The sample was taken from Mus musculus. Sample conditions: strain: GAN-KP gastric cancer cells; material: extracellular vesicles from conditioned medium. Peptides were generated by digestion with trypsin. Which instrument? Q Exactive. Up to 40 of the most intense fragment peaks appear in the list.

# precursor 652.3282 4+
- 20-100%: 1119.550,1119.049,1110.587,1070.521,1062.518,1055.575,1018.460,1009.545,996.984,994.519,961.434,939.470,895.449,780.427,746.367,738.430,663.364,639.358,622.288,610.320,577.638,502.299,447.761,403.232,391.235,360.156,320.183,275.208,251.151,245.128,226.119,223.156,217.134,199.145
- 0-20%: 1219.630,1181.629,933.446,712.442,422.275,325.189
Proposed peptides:
1. VVGNPFDSRTEQGPQVDETQFKK, 0.99
Modifications: none; Theoretical neutral mass: 2605.2772 Da; Matched intensity: 41%; Cleavages seen: 11 of 22; Protein: Aldehyde dehydrogenase, mitochondrial (Aldh2, P47738); Location: 349-371
Marked peaks:
b2: 199.145
y2: 275.208
internal-PQV: 325.189
internal-PFD: 360.156
y3: 422.275
y10^2: 610.320
y19^3: 746.367
y6: 780.427
y7: 895.449
y16^2: 939.470
y8: 994.519
y17^2: 996.984
y18^2: 1070.521
y19^2: 1119.049
y19^2 iso1: 1119.550
y10: 1219.630